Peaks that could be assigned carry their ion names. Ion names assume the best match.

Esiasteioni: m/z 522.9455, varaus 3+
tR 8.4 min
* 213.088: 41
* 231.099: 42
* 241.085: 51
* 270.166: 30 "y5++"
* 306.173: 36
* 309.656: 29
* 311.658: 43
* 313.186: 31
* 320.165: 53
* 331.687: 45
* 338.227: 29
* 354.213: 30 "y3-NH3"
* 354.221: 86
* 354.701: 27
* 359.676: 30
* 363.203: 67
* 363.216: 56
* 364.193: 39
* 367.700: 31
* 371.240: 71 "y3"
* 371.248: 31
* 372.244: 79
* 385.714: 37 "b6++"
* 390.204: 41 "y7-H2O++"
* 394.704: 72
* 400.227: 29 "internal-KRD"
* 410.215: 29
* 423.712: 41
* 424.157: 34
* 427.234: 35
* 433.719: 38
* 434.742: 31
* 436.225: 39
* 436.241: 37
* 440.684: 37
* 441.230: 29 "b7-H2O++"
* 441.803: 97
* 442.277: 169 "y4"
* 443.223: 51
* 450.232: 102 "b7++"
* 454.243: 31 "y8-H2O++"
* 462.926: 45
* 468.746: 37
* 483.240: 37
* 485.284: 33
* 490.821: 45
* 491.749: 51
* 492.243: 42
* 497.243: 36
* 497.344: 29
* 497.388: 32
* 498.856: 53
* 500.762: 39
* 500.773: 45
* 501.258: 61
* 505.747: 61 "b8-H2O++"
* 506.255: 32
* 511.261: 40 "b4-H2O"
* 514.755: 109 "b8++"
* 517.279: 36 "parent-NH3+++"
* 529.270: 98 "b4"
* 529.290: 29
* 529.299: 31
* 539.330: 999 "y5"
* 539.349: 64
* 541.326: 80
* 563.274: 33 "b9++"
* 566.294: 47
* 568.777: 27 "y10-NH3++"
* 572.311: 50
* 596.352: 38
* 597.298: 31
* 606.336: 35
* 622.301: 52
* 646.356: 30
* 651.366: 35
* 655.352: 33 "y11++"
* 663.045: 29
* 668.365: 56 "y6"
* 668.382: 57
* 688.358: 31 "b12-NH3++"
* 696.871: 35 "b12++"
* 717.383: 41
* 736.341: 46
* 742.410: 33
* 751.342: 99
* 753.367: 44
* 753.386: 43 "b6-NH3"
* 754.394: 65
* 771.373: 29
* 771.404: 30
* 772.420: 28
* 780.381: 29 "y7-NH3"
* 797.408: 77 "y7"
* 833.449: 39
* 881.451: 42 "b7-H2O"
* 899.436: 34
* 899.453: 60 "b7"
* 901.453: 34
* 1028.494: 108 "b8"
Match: EKRDLQEEPAPVR (prob. 99%)
Modified residues: none
Formula: C66H111N21O23
Share of listed intensity explained: 44%
Backbone bonds with an ion: 8 of 12
Species: Mus musculus
Measured neutral mass: 1565.815 Da
Order not shown by the fragments: E1-K2, R3-D4, L5-Q6, P11-V12

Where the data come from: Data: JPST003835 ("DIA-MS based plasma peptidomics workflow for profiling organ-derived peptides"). The origin of the sample is Mus musculus. Conditions of this sample: material: liver; extract: endogenous peptide extract. The spectra come from peptides that were not subjected to protease digestion. The mass spectrometer was timsTOF HT.